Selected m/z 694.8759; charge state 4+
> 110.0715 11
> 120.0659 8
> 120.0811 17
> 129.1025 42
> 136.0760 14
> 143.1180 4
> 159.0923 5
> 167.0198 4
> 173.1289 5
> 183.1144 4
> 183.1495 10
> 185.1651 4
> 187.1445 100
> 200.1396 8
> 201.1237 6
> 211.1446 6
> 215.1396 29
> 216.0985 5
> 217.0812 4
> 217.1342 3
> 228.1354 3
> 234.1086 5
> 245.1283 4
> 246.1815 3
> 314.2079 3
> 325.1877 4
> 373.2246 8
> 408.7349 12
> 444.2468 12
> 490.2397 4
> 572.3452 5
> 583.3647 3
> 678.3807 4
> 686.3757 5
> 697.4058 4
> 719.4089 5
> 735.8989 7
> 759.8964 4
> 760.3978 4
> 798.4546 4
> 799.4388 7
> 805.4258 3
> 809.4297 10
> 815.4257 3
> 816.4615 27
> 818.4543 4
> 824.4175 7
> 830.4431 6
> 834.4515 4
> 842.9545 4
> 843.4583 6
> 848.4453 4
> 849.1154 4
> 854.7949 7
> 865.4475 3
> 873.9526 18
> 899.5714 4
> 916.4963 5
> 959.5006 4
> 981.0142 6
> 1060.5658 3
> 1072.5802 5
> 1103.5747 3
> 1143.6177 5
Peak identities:
y1+ +T: 120.0659
y2+ +N: 234.1086
y4+ +PI: 444.2468
y5+ +K: 572.3452
y6+ +F: 719.4089
y7+ +P: 816.4615
y7++: 408.7349
y22+++: 854.7949
b2+ +TI: 215.1396
b3+ +V: 314.2079
b15++: 842.9545
b16++ +F: 916.4963
b17++ +E: 981.0142
y2-H2O+: 216.0985
y2-NH3+: 217.0812
y7-H2O+: 798.4546
y7-NH3+: 799.4388
b15-NH3++: 834.4515
a2+: 187.1445
int. VT-CO: 173.1289
int. VT-H2O: 183.1144
int. PI-CO: 183.1495
int. NI-CO: 200.1396
int. VT: 201.1237
int. PI: 211.1446
int. PF-CO: 217.1342
int. NI: 228.1354
int. PF: 245.1283
int. PIN: 325.1877
int. PFK: 373.2246
int. PFKPI: 583.3647
int. PFKPIN: 697.4058
imm F: 120.0811
b15++ iso1: 843.4583
Proposed sequence: TIVTEEGKEKKVNIDFEPFKPINT (90%)
Elemental formula: C126H202N30O40
Cleavages seen: 10 of 23
Organism: Homo sapiens
Order not fixed by the main ion series: T1-I2, T4-D15, P21-I22

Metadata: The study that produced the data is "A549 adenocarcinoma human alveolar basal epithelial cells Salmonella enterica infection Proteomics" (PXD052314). The study's record names Escherichia coli and Homo sapiens. Recorded for this sample: strain: A549; material: cells. The samples were not digested with a protease. MS2 spectra: HCD, acquired on Orbitrap Exploris 480.